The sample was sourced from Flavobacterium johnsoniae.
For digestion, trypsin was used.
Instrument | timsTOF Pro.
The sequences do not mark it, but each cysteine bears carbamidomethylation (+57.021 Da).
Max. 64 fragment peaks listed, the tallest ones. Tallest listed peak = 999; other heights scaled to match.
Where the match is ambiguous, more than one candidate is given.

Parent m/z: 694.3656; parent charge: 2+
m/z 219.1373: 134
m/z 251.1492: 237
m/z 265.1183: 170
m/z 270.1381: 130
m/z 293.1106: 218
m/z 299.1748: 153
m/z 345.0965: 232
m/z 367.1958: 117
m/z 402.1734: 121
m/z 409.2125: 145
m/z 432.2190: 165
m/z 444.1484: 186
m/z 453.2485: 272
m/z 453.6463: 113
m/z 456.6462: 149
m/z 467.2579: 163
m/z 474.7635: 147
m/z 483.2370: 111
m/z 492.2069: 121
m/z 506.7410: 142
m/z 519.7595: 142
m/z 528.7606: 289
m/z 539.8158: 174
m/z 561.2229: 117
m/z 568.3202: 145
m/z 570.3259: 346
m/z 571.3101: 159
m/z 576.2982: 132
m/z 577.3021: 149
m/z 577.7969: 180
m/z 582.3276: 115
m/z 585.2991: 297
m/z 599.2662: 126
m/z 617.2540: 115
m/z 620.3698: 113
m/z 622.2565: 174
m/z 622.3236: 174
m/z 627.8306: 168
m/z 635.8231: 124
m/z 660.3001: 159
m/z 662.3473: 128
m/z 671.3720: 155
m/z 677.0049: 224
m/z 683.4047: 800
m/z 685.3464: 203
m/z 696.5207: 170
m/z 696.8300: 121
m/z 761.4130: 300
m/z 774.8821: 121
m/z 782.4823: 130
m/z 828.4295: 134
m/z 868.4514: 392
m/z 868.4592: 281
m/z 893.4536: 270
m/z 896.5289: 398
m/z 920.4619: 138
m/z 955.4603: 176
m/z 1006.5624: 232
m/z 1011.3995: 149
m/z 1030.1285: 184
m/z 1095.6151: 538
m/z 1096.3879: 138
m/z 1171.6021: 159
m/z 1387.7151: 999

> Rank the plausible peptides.
- YEAQNVLHTLTV, high, 99%

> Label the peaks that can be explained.
y2+ 219.14, a2+ 265.12, b2+ 293.11, int. HTLT 453.25, b4+ 492.21, b9-H2O++ 519.76, b9++ 528.76, y5+ 570.33, b10-H2O++ 576.30, b10++ 585.30, b11++ 635.82, y6+ 683.40, prec-H2O++ 685.35, y7+ 782.48, y8+ 896.53, b8+ 955.46, y9-H2O+ 1006.56, y10+ 1095.62, prec+ 1387.72

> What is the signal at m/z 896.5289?
You are looking at y8+ at m/z 896.5289, which corresponds to the last 8 residues (NVLHTLTV), charge 1+.

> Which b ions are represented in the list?
b2, b4, b8, b9, b10 and b11.